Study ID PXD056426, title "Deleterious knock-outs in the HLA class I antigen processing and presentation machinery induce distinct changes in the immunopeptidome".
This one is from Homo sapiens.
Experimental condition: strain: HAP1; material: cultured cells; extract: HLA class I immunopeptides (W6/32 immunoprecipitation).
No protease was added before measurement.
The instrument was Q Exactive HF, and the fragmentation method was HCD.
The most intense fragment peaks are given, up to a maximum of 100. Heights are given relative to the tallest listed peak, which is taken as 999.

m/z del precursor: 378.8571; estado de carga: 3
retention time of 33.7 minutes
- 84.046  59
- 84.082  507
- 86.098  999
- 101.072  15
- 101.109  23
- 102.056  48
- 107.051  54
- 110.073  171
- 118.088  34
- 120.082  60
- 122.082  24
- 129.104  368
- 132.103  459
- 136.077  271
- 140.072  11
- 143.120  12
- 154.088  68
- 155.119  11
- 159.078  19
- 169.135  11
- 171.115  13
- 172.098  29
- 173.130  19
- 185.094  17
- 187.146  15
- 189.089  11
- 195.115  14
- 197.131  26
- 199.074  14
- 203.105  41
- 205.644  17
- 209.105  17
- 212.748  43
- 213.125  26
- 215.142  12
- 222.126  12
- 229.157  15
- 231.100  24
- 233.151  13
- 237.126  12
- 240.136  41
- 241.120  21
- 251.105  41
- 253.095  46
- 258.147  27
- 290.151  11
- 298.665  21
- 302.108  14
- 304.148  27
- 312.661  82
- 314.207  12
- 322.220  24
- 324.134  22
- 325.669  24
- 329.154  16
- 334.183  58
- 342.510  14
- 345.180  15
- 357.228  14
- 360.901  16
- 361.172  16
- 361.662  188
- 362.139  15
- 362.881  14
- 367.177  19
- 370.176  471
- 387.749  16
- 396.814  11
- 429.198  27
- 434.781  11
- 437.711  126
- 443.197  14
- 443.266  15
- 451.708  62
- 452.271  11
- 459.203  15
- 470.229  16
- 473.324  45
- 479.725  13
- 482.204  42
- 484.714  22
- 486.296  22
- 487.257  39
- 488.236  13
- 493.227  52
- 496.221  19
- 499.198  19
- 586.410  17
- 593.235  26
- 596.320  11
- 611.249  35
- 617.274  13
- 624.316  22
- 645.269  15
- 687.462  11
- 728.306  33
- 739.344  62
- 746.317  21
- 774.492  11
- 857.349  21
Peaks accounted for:
132.103: y1
233.151: y2
258.147: b2
345.180: b3
487.257: b5
624.316: b6
312.661: b6++
739.344: b7
370.176: b7++
451.708: b8++
215.142: y2-H2O
493.227: y4-H2O
240.136: b2-H2O
241.120: b2-NH3
470.229: b5-NH3
304.148: b6-NH3++
361.172: b7-H2O++
361.662: b7-NH3++
443.197: b8-NH3++
101.109: a1
596.320: a6
159.078: internal-SA
209.105: internal-AH
253.095: internal-HD
324.134: internal-AHD
367.177: internal-SAAH
84.046: immonium E-H2O
84.082: immonium K-NH3
86.098: immonium L/I
102.056: immonium E
110.073: immonium H
136.077: immonium Y
Candidates, best first:
  KESAAHDYTL (high, 99%)
Modifications: none | Chemical formula: C49H75N13O18 | Monoisotopic mass: 1133.5353 Da | Mass error: +12.5 ppm | Cleavages seen: 7 of 9 | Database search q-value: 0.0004 | Protein's organism: Homo sapiens | Order taken from the database: K1-E2